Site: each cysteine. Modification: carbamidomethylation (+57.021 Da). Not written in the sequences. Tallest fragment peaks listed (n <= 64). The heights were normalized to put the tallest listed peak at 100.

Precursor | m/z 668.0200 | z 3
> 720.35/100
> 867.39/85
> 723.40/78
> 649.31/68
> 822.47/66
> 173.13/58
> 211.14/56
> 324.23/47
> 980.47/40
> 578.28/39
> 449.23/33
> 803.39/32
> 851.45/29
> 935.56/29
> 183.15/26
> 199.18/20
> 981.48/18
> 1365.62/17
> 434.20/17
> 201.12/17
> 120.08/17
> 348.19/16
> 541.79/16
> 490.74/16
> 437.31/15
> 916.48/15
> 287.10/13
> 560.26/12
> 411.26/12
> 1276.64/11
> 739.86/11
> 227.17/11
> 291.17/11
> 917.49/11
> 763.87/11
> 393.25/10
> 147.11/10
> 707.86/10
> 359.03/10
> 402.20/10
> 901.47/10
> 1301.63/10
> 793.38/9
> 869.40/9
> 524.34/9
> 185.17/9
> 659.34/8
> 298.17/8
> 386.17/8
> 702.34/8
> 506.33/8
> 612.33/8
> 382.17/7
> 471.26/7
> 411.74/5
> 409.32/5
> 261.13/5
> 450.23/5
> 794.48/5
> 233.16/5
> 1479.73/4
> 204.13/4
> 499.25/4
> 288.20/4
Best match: SIPLILGGGDVLM[+15.9949]AAETGSGK - high, 99%
Modified residues: oxidation on M13
Calculated monoisotopic mass: 2001.0452 Da
Precursor mass error: -3.5 ppm
Share of listed intensity explained: 69%
Cleavages seen: 15 of 20
Protein: ATP-dependent RNA helicase DDX1 (DDX1, Q92499)
Location: 32-52
Taxon: Homo sapiens
Precursor neutral mass: 2001.038 Da
Order not fixed by the main ion series: S1-I2, G7-V11
Fragment annotation: y1+ = 147.11; a2+ = 173.13; int IP-CO = 183.15; int LI-CO = 199.18; b2+ = 201.12; y2+ = 204.13; int IP = 211.14; int LI = 227.17; int LM[+15.9949] = 261.13; int GGGD = 287.10; y3+ = 291.17; b3+ = 298.17; int IPL = 324.23; y4+ = 348.19; b4-H2O+ = 393.25; y9-CH4SO++ = 402.20; b4+ = 411.26; y9++ = 434.20; int IPLI = 437.31; y5+ = 449.23; y10++ = 490.74; b5-H2O+ = 506.33; b5+ = 524.34; y6-H2O+ = 560.26; y6+ = 578.28; y7+ = 649.31; y8-H2O+ = 702.34; y16-CH4SO++ = 707.86; y8+ = 720.35; y16++ = 739.86; y9-CH4SO+ = 803.39; y9+ = 867.39; y19++ = 901.47; y10-CH4SO+ = 916.48; y10+ = 980.47; y15-CH4SO+ = 1301.63; y15+ = 1365.62

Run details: Sample source (organism): Homo sapiens. Conditions of this sample: run type: fraction series; strain: HEK293; material: cells; fraction: 08. Fragmentation: HCD.